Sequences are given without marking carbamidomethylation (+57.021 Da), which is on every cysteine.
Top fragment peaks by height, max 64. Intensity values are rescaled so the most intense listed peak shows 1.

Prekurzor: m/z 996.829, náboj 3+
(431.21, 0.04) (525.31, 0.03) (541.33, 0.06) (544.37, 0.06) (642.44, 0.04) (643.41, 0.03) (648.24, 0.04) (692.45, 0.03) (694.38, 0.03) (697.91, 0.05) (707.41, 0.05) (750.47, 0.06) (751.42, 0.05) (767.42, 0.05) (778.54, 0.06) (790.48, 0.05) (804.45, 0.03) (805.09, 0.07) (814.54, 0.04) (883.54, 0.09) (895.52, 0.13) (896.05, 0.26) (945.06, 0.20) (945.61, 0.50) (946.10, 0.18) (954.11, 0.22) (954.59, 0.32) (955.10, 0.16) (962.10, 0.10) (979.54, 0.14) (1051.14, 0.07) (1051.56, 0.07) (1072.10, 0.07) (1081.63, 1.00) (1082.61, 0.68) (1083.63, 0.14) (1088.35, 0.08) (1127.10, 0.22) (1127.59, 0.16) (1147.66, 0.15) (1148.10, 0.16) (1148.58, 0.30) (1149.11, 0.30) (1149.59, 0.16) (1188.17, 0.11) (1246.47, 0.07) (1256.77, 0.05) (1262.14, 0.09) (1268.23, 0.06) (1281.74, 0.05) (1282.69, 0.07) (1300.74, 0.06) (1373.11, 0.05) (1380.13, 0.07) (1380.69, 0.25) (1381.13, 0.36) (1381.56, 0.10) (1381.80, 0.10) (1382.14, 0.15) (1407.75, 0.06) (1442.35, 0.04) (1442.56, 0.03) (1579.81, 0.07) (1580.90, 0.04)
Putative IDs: not identified

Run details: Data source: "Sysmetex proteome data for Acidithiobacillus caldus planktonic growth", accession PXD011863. Biological source: Acidithiobacillus caldus. Recorded for this sample: material: planktonic cells. Digestion: trypsin. Acquired on LTQ Orbitrap Elite. MS2 resolution: low (0.5 m/z tolerance).